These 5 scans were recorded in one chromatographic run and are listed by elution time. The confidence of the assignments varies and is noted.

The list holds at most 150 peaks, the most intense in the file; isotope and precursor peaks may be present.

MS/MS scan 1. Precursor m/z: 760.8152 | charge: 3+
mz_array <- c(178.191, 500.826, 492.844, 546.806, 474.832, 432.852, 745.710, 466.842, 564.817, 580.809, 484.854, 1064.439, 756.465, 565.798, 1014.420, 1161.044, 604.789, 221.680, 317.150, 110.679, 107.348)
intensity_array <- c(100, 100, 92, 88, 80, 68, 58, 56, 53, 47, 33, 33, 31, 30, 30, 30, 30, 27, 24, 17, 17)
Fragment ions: -
Best hit: no confident match

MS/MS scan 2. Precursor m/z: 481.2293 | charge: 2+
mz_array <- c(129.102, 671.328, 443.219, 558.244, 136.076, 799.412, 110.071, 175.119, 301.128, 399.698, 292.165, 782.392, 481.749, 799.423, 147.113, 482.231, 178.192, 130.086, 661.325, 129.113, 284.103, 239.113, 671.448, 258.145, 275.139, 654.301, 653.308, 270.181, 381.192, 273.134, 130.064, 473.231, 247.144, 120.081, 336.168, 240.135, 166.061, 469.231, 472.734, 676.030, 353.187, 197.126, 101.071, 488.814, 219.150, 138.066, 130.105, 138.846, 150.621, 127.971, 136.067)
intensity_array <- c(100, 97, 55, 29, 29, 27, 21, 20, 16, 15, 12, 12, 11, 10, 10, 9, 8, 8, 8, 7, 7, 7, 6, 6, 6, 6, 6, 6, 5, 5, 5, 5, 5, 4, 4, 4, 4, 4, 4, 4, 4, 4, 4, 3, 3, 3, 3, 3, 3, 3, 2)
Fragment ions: -
Best hit: no confident match

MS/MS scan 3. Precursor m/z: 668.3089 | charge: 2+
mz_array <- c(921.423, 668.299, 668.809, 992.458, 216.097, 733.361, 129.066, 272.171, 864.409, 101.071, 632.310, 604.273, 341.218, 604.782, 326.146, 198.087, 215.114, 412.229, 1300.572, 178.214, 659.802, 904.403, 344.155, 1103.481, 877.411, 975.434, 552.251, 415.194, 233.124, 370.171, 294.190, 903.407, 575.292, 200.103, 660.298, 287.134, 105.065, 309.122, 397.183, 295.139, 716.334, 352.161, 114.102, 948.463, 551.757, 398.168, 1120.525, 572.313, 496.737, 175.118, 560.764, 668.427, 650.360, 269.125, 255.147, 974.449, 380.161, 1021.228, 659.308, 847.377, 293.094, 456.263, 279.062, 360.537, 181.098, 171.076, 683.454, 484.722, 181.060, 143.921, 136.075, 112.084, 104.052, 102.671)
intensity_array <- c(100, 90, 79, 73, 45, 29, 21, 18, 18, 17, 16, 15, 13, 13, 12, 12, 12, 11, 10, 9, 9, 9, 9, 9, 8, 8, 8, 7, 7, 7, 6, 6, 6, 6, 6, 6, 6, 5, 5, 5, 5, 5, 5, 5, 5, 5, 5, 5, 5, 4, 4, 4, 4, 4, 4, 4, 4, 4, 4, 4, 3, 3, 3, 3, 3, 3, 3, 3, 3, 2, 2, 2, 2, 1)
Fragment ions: -
Best hit: unknown

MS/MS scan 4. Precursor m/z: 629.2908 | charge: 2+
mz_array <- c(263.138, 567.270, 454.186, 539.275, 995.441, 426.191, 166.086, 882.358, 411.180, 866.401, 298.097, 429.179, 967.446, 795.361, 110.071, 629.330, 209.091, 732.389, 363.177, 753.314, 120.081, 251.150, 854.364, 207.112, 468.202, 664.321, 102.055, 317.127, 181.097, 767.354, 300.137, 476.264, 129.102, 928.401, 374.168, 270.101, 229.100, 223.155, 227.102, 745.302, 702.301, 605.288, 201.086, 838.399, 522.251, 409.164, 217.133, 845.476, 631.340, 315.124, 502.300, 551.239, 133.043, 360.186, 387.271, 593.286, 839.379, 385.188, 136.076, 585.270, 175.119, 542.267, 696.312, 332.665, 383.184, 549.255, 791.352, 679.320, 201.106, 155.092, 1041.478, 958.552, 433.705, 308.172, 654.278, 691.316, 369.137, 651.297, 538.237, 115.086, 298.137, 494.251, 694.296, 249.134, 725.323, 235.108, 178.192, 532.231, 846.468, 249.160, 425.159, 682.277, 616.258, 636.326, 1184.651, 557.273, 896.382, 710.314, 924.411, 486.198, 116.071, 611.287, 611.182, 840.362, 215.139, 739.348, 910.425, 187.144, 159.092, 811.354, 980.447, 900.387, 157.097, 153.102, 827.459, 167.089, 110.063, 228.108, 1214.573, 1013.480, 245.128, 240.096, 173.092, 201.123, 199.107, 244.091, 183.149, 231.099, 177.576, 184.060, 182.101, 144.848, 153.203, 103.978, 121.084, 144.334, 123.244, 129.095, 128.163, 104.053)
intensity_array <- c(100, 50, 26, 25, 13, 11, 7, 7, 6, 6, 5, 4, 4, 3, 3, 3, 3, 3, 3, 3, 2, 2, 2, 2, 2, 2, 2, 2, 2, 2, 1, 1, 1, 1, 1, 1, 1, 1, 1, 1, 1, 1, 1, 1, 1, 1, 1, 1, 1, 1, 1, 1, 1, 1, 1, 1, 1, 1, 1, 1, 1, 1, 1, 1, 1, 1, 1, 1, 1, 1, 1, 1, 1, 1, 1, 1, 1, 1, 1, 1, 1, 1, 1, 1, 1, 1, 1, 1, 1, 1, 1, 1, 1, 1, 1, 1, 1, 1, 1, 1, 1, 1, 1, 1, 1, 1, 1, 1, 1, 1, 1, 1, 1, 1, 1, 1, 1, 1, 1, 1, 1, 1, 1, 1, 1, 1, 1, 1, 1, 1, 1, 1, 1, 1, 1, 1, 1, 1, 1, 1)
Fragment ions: -
Best hit: unassigned

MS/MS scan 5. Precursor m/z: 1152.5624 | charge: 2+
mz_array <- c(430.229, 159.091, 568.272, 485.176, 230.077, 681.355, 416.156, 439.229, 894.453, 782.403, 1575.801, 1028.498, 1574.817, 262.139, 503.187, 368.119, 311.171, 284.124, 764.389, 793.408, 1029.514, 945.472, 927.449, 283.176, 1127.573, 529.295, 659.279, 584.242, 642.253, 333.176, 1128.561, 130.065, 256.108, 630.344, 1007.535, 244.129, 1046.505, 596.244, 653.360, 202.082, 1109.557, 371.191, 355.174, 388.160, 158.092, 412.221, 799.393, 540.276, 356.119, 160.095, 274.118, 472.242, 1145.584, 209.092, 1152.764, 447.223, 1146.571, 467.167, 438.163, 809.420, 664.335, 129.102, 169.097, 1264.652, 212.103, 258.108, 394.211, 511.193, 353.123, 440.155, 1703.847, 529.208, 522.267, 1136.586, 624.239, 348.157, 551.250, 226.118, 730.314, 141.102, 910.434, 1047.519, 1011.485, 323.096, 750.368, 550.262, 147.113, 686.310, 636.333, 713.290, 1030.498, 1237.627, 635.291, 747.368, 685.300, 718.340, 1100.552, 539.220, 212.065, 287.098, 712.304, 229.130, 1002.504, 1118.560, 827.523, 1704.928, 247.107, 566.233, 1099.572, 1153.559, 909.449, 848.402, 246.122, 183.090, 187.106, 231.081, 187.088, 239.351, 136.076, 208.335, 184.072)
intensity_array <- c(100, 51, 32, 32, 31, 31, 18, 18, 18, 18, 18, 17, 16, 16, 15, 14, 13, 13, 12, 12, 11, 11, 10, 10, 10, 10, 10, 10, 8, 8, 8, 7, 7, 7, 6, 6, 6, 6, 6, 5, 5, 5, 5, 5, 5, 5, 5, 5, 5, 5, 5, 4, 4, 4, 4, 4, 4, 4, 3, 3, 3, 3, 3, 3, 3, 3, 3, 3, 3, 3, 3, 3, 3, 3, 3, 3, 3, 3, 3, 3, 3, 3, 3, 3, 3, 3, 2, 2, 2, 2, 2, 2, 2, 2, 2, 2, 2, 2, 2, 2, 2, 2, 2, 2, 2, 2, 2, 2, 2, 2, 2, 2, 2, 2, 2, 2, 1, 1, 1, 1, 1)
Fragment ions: -
Best hit: no peptide assigned

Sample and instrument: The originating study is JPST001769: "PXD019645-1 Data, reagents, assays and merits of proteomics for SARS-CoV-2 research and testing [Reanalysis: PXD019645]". Digestion: trypsin. Instrument used: Orbitrap Fusion Lumos.